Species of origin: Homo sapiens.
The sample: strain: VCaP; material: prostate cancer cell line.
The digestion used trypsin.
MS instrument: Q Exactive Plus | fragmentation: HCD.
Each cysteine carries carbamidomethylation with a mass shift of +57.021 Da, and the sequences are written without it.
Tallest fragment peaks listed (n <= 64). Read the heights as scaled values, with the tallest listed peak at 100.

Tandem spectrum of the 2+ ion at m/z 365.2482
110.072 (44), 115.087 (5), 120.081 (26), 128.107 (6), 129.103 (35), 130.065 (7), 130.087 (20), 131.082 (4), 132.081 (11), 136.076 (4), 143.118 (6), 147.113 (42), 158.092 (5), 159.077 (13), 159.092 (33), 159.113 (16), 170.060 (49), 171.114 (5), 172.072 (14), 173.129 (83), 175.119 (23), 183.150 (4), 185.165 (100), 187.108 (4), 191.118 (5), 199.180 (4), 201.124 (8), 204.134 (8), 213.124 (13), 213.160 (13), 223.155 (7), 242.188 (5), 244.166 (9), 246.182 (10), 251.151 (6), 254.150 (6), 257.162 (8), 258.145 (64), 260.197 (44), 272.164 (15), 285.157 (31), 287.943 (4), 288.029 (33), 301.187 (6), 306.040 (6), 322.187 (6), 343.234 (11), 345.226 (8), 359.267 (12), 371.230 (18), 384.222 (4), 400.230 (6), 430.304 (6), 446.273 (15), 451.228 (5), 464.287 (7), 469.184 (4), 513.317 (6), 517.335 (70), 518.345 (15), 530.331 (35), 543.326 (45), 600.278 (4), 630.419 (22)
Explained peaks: {"y1 +K": 147.113, "y2 +I": 260.197, "y3 +V": 359.267, "y4 +A": 430.304, "y5 +S": 517.335, "y6 +I": 630.419, "b2 +VI": 213.160, "b4 +SA": 371.230, "y1-H2O": 129.103, "y1-NH3": 130.087, "y2-H2O": 242.188, "a2": 185.165, "a4": 343.234, "int. SAV": 258.145}
Possible identities:
1) VISAVIK [90%]
2) VLSAVLK [5%]
Modified residues: none; Elemental formula: C34H64N8O9; Intensity explained: 40%; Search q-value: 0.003; Measured neutral mass: 728.482 Da